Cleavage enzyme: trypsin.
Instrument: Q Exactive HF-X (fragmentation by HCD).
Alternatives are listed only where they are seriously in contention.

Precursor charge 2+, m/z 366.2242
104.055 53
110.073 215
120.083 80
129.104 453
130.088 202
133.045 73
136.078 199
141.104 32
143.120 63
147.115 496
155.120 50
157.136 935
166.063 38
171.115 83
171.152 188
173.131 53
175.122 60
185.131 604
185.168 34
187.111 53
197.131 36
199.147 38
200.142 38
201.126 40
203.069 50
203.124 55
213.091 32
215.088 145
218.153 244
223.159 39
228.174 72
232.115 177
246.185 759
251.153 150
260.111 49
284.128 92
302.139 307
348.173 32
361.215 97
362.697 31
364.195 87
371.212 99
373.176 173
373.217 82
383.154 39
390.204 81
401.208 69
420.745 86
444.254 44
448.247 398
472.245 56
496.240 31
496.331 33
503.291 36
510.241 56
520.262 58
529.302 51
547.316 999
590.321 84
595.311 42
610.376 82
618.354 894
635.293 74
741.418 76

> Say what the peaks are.
- 147.115: y1
- 246.185: y2
- 361.215: y3
- 448.247: y4
- 547.316: y5
- 618.354: y6
- 185.131: b2
- 129.104: y1-H2O
- 130.088: y1-NH3
- 228.174: y2-H2O
- 529.302: y5-H2O
- 157.136: a2
- 143.120: AV-CO internal
- 171.115: AV internal
- 187.111: VS internal
- 203.069: SD internal
- 284.128: VSD-H2O internal
- 302.139: VSD internal
- 373.176: AVSD internal
- 401.208: VSDV internal

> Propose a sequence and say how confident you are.
LAVSDVK (confident, 99%)

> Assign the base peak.
Ion y5 is the peak at m/z 547.316: the last 5 residues (VSDVK), charge 1+.

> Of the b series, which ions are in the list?
b2.